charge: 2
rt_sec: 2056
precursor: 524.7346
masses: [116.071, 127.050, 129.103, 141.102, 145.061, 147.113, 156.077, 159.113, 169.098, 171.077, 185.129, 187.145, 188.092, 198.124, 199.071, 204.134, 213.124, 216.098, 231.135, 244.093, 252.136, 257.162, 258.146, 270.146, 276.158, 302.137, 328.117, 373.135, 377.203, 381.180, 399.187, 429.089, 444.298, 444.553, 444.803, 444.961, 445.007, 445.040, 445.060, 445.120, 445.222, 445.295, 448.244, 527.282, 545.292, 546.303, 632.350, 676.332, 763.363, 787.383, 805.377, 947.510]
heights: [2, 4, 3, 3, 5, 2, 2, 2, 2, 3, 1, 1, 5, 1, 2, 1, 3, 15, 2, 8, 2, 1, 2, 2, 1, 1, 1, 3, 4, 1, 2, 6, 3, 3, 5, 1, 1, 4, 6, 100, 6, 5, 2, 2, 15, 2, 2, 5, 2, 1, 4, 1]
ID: (cam)-DAEMPATEK
Reliability: likely
Precursor neutral mass: 1047.455 Da
Peak annotations: 129.103 -> y1-H2O, 145.061 -> a1, 147.113 -> y1, 216.098 -> a2, 244.093 -> b2, 252.136 -> int(PAT-H2O), 258.146 -> y2-H2O, 270.146 -> int(PAT), 276.158 -> y2, 302.137 -> int(ATE), 373.135 -> b3, 377.203 -> y3, 399.187 -> int(PATE), 448.244 -> y4, 527.282 -> y5-H2O, 545.292 -> y5, 676.332 -> y6, 805.377 -> y7

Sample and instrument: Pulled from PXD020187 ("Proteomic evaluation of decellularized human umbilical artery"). Organism of origin: Homo sapiens. Recorded for this sample: material: umbilical artery; treatment: native (not decellularized). Digestion enzyme: trypsin. Fragmentation: HCD; instrument: LTQ.